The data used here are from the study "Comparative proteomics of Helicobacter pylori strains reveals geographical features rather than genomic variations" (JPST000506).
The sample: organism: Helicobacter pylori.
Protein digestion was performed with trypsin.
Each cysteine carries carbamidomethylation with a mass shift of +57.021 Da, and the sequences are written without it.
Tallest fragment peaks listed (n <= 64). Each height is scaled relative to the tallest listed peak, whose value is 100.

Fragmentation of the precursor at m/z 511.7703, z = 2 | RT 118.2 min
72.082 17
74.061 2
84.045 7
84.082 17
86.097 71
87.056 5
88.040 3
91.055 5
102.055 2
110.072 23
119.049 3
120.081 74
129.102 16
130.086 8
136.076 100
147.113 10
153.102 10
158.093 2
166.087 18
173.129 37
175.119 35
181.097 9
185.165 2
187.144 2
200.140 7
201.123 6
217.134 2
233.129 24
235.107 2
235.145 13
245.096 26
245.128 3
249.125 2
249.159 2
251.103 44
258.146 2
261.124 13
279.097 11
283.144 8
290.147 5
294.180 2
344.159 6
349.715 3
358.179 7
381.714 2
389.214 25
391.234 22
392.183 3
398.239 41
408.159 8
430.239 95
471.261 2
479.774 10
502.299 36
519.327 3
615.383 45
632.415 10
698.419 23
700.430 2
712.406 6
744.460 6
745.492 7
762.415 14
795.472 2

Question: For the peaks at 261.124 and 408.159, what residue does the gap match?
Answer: The spacing of 147.035 matches methionine (M) with oxidation, whose residue mass is 147.035.

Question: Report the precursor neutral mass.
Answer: It is 1021.526 Da, since (m/z − 1.00728) × 2 gives that value.

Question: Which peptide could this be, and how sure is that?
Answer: YPM(ox)LLVDR - secure

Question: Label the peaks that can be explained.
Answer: Imm-V (72.082) | Imm-L/I (86.097) | Imm-D (88.040) | Imm-Y (136.076) | y1-17 (158.093) | y1 (175.119) | a2 (233.129) | int(PM(ox)) (245.096) | b2 (261.124) | y2 (290.147) | b3-64 (344.159) | y6-64^2 (349.715) | int(PM(ox)L) (358.179) | y6^2 (381.714) | y3 (389.214) | y7-64^2 (398.239) | b3 (408.159) | y7^2 (430.239) | int(PM(ox)LL) (471.261) | precursor-64^2 (479.774) | y4 (502.299) | y5 (615.383) | y6-64 (698.419) | y6 (762.415) | y7-64 (795.472)
Another precursor seems to contribute: DYILKPFK, charge 2, m/z 512.30; its peaks: y1 (147.113) | b2 (279.097) | y2 (294.180) | y3 (391.234) | b3 (392.183) | y4 (519.327) | y5 (632.415)